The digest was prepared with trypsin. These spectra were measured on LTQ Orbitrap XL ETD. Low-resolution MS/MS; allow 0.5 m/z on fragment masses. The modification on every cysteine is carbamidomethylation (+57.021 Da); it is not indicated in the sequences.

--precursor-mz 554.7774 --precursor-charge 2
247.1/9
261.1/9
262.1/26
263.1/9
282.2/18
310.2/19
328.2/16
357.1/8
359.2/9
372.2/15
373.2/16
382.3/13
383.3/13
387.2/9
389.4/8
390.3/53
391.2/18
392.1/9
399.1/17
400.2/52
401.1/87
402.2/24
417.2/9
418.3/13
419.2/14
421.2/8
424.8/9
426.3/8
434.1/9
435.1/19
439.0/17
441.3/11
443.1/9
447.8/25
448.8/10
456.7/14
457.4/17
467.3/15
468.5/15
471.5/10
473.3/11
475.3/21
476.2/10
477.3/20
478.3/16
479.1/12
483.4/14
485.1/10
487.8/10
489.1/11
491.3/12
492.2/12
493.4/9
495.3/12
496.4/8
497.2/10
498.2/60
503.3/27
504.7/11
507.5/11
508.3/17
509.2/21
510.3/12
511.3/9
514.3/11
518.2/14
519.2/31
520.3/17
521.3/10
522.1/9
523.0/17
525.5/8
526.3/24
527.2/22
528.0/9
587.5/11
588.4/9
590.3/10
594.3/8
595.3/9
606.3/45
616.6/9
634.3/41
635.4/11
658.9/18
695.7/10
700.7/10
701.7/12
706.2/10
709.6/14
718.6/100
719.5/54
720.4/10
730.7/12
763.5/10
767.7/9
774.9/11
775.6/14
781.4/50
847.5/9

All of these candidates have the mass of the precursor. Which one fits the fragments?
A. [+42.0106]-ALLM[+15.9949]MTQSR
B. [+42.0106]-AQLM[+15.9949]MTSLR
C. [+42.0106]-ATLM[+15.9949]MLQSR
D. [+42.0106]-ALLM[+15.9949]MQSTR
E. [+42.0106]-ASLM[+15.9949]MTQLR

Select C ([+42.0106]-ATLM[+15.9949]MLQSR). Ion types: b and y; matched: 7 for A, 3 for B, 13 for C, 3 for D and 1 for E.

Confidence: 99%
Explained peaks: y2 262.1 | b3-H2O 310.2 | b3 328.2 | y3-H2O 372.2 | y3 390.3 | y3 iso1 391.2 | b4 475.3 | y8++ 498.2 | y4 503.3 | b5 606.3 | y5 634.3 | y5 iso1 635.4 | y6 781.4 | b7 847.5